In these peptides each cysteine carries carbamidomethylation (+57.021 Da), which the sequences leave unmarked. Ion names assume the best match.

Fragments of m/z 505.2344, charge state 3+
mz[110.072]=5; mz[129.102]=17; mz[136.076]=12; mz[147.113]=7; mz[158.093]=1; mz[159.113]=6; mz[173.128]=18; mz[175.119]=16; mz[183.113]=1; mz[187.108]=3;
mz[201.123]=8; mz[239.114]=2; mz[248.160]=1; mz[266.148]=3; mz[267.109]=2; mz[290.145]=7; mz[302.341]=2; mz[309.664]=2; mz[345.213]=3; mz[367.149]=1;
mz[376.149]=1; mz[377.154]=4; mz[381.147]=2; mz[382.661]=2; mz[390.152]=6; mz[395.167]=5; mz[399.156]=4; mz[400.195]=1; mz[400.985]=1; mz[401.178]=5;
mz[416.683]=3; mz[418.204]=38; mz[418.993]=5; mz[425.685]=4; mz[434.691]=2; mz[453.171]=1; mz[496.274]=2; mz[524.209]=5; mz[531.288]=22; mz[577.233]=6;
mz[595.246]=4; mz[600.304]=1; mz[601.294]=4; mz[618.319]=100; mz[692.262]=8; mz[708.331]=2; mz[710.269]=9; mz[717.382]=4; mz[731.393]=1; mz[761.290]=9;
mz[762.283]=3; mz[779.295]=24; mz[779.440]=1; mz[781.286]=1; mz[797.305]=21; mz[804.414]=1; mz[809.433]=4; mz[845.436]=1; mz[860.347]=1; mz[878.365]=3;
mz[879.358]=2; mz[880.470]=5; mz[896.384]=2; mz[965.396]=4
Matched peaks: 175.119: y_1 +R | 290.145: y_2 +D | 418.204: y_3 +Q | 531.288: y_4 +L | 266.148: y_4++ | 618.319: y_5 +S | 309.664: y_5++ | 717.382: y_6 +V | 804.414: y_7 +S | 395.167: b_3 +EQH | 524.209: b_4 +E | 595.246: b_5 +A | 710.269: b_6 +D | 797.305: b_7 +S | 399.156: b_7++ | 158.093: y_1-NH3 | 400.195: y_3-H2O | 401.178: y_3-NH3 | 600.304: y_5-H2O | 601.294: y_5-NH3 | 377.154: b_3-H2O | 577.233: b_5-H2O | 692.262: b_6-H2O | 779.295: b_7-H2O | 390.152: b_7-H2O++ | 878.365: b_8-H2O | 965.396: b_9-H2O | 159.113: int. SV-CO | 173.128: int. SL-CO | 183.113: int. SL-H2O | 187.108: int. SV | 201.123: int. SL | 239.114: int. HE-CO | 267.109: int. HE | 453.171: int. HEAD | 110.072: imm(H)
Candidate: EQHEADSVSLQDR (prob. 0.99)
Chemical formula: C60H96N20O26; Precursor error: +0.6 ppm; Precursor neutral mass: 1512.681 Da

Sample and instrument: Proteins were digested with trypsin.